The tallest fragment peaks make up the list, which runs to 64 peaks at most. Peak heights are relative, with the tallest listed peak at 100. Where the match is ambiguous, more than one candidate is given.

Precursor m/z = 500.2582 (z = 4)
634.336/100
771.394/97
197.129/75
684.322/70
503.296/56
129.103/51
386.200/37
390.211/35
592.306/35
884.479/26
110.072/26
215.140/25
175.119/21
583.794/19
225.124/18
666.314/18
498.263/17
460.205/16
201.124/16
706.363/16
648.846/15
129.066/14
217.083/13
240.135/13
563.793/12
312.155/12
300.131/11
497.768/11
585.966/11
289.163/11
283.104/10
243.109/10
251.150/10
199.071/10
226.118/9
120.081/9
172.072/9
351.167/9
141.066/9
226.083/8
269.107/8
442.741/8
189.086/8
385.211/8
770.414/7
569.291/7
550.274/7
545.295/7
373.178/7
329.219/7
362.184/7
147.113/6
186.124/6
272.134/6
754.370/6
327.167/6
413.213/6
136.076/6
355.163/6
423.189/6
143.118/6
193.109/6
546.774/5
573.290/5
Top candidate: ELSEKDIGNQLHMLTNR
P(correct): 0.99
PTMs: none
Theoretical neutral mass: 1997.0000 Da
Error: +1.8 ppm
Intensity explained: 72%
Source protein: Transformation/transcription domain-associated protein (TRRAP, Q9Y4A5)
Species: Homo sapiens
Neutral mass: 1997.004 Da
Stretches of unproven order: E1-L2, S3-E4, N9-Q10
Fragment ions: 175.119 y1 | 289.163 y2 | 390.211 y3 | 503.296 y4 | 634.336 y5 | 771.394 y6 | 386.200 y6^2 | 884.479 y7 | 442.741 y7^2 | 563.793 y9^2 | 592.306 y10^2 | 648.846 y11^2 | 706.363 y12^2 | 770.414 y13^2 | 585.966 y15^3 | 272.134 y2-NH3 | 754.370 y6-NH3 | 497.768 y8-H2O^2 | 498.263 y8-NH3^2 | 583.794 y10-NH3^2 | 225.124 b2-H2O | 312.155 b3-H2O | 569.291 b5-H2O | 684.322 b6-H2O | 215.140 a2 | 172.072 internal-GN | 189.086 internal-SE-CO | 199.071 internal-SE-H2O | 201.124 internal-LS | 217.083 internal-SE | 243.109 internal-NQ | 251.150 internal-LH | 269.107 internal-HM | 300.131 internal-GNQ | 413.213 internal-IGNQ | 460.205 internal-SEKD | 110.072 immonium H

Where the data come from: This sample is of Homo sapiens origin. The protein sample was treated with trypsin for digestion. The fragments were produced by HCD.